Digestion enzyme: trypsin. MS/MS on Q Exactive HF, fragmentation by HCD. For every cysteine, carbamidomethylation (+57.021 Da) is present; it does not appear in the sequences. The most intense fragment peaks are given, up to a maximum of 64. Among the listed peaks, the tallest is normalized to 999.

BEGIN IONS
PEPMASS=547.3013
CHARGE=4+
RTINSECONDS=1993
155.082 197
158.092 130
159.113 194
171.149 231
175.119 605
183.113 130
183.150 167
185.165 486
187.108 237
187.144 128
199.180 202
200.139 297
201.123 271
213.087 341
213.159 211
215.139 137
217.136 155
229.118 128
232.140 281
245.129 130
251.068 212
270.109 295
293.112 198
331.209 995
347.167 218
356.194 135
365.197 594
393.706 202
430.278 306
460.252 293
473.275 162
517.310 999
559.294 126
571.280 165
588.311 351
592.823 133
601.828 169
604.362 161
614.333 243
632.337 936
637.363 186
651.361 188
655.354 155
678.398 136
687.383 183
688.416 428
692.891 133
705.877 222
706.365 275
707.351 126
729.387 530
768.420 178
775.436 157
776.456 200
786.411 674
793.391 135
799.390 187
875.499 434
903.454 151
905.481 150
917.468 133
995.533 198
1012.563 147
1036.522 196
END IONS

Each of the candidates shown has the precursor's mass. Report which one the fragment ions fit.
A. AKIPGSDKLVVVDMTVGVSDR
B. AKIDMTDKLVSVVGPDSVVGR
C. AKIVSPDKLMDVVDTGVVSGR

AKIDMTDKLVSVVGPDSVVGR (B). In terms of matched b and y ions, the counts are 4 for A, 15 for B and 4 for C.

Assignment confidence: 0.99
Assignments: 155.082 = int. GP; 158.092 = y1-NH3; 159.113 = int. VS-CO; 175.119 = y1; 183.113 = b2-NH3; 185.165 = int. LV-CO; 187.108 = int. VS; 200.139 = b2; 201.123 = int. ID-CO; 213.087 = int. PD; 213.159 = int. LV; 229.118 = int. ID; 232.140 = y2; 270.109 = int. GPD; 331.209 = y3; 356.194 = y7-H2O²⁺; 365.197 = y7²⁺; 393.706 = y8²⁺; 430.278 = y4; 517.310 = y5; 559.294 = b5; 592.823 = b11-H2O²⁺; 601.828 = b11²⁺; 632.337 = y6; 651.361 = b12²⁺; 729.387 = y7; 786.411 = y8; 903.454 = b8